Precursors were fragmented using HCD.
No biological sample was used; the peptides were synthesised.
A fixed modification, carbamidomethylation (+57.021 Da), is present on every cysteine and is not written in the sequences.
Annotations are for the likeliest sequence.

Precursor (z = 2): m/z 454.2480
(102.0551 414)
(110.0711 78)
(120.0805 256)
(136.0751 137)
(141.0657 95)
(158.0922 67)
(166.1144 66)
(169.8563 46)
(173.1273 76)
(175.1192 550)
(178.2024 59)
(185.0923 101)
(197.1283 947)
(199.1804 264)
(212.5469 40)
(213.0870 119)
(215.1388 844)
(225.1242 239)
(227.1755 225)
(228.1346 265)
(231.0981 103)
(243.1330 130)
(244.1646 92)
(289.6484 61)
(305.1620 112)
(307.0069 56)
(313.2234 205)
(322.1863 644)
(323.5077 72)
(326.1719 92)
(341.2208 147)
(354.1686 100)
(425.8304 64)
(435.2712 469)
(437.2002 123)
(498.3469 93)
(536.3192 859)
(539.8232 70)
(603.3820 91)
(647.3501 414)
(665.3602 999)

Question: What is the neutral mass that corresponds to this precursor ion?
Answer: Subtract 1.00728 from the m/z and multiply the result by 2: 906.481 Da.

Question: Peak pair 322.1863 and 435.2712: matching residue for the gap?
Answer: Difference 113.0849, in line with leucine or isoleucine (L/I) (residue mass 113.0841).

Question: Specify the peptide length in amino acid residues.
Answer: 7 residues.

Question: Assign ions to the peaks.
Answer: y1 +R 175.1192, y2 +F 322.1863, y3 +L 435.2712, y4 +T 536.3192, y5 +E 665.3602, b2 +EL 243.1330, y1-NH3 158.0922, y2-NH3 305.1620, y5-H2O 647.3501, b2-H2O 225.1242, b3-H2O 354.1686, a1 102.0551, a2 215.1388, int ET-H2O 213.0870, int ET 231.0981, imm(F) 120.0805

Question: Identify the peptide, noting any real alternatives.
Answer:
* ELETLFR (prob. 99%)

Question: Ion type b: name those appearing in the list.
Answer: b2.

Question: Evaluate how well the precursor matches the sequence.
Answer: The calculated m/z equals 454.2478; accordingly, the error equals +0.4 ppm.